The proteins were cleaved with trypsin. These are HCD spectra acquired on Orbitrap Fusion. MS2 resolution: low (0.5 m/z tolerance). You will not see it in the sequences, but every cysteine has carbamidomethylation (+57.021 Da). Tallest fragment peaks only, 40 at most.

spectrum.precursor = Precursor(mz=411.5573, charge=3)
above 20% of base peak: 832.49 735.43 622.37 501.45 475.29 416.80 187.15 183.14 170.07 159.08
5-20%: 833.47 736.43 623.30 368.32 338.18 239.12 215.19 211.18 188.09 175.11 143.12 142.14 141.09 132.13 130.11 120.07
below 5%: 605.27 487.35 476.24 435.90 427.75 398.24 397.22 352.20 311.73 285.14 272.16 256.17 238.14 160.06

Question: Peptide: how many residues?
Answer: 9 amino acid residues.

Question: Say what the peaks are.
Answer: 175.11: y1, 338.18: y2, 475.29: y3, 238.14: y3^2, 622.37: y4, 311.73: y4^2, 735.43: y5, 368.32: y5^2, 832.49: y6, 416.80: y6^2, 215.19: b2, 605.27: y4-NH3, 187.15: a2, 120.07: Imm-F, 159.08: Imm-W, 476.24: y3 13C, 623.30: y4 13C, 736.43: y5 13C, 833.47: y6 13C

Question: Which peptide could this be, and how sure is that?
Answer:
#1 TLWPLFHYR	very strong

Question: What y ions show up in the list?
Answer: y1, y2, y3, y4, y5 and y6.